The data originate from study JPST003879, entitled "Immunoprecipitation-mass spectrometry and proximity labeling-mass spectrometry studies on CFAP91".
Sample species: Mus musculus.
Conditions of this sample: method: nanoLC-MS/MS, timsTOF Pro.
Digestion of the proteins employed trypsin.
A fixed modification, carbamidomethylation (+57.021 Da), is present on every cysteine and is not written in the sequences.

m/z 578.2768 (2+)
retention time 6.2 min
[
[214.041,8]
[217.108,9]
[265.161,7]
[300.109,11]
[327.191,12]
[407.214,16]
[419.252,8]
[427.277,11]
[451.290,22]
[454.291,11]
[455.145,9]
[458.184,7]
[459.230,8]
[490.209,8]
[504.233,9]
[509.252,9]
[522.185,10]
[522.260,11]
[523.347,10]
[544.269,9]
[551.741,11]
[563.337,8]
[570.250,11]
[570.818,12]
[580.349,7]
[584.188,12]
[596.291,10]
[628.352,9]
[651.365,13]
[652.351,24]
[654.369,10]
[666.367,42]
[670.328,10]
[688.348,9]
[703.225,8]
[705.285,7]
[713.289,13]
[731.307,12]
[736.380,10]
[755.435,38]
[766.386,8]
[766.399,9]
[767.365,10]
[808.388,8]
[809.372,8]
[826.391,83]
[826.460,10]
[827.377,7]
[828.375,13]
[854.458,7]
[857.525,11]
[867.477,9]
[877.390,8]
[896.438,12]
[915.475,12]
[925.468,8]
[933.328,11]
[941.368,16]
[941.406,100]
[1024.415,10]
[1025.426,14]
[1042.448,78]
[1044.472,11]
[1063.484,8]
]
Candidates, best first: {"ITDCSQYLR": "98%"}
Molecular formula: C48H78N14O17S; Calculated mass: 1154.5390 Da; Explained intensity: 36%; Protein match: WD repeat-containing protein 19 (Wdr19, Q3UGF1); Protein's organism: Mus musculus
Peak identities: y7 = 941.41, y6 = 826.39, y8 = 1042.45, y5 = 666.37, y8-17 = 1025.43, y6-17 = 809.37, y6-18 = 808.39, b6 = 705.29